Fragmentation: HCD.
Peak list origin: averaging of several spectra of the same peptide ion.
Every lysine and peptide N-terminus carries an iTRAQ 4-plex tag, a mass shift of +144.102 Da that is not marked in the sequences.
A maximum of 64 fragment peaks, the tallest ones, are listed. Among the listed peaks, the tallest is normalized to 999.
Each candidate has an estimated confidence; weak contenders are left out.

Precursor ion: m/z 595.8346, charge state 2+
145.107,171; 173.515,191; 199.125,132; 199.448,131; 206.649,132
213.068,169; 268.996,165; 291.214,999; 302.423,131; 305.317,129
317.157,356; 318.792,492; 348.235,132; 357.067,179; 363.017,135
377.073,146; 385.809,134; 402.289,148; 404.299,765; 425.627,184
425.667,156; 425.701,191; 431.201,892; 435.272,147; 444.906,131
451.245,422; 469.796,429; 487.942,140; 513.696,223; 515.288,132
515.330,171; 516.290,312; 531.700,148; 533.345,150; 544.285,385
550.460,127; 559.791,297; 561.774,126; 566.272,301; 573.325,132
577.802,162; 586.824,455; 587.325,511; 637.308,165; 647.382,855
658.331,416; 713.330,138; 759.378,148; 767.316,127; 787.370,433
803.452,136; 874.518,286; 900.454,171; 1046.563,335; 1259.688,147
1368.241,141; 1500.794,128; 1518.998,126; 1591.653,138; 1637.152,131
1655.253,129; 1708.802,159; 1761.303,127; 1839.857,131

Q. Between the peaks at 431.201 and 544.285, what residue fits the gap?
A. A gap of 113.084 fits leucine or isoleucine (L/I), residue mass 113.084.

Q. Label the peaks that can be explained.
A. y1 +K at 291.21, y2 +I at 404.30, y3 +E at 533.35, y4 +N at 647.38, y6 +NI at 874.52, b2 +GD at 317.16, b3 +N at 431.20, b4 +I at 544.29, b5 +N at 658.33, b6 +E at 787.37, b7 +I at 900.45, y3-H2O at 515.33, a4 at 516.29, a6 at 759.38, prec-H2O++ at 586.82, prec-NH3++ at 587.33, tag ion at 145.11

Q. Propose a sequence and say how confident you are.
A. GDNINEIK (0.99)

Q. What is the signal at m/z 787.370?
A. The m/z 787.370 peak is b6, meaning the first 6 residues (GDNINE), charge 1+.